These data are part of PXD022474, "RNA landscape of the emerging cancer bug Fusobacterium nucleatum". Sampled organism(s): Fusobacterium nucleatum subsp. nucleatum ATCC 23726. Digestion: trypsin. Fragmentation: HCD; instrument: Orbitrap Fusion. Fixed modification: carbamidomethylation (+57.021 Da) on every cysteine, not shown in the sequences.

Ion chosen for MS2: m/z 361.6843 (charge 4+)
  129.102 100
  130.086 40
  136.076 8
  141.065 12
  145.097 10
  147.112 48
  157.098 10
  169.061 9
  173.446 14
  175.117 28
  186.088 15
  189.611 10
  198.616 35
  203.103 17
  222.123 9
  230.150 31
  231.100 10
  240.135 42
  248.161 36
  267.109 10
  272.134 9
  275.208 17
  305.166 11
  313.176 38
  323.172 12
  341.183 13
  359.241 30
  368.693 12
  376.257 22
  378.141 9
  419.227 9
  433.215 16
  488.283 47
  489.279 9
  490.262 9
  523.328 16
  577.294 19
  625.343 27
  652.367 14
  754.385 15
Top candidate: EKM[+15.9949]TTANEFTKK
Conf.: 0.99
Other candidates: none close
Chemical formula: C61H102N16O22S | Mass error: +0.4 ppm | Matched intensity: 43% | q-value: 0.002 | Taxon: Fusobacterium nucleatum | Residues whose order the peaks leave open: E1-T5, A6-N7
Peak annotations: 129.102 is y1-H2O; 130.086 is y1-NH3; 147.112 is y1; 230.150 is a2; 240.135 is b2-H2O; 275.208 is y2; 341.183 is b3-CH4SO; 376.257 is y3; 419.227 is y7^2; 433.215 is b11^3; 523.328 is y4; 652.367 is y5
Probably mixed in: TTEEHEALR, charge 3, m/z 362.51; its peaks: 203.103 is b2; 359.241 is y3; 488.283 is y4; 625.343 is y5; 754.385 is y6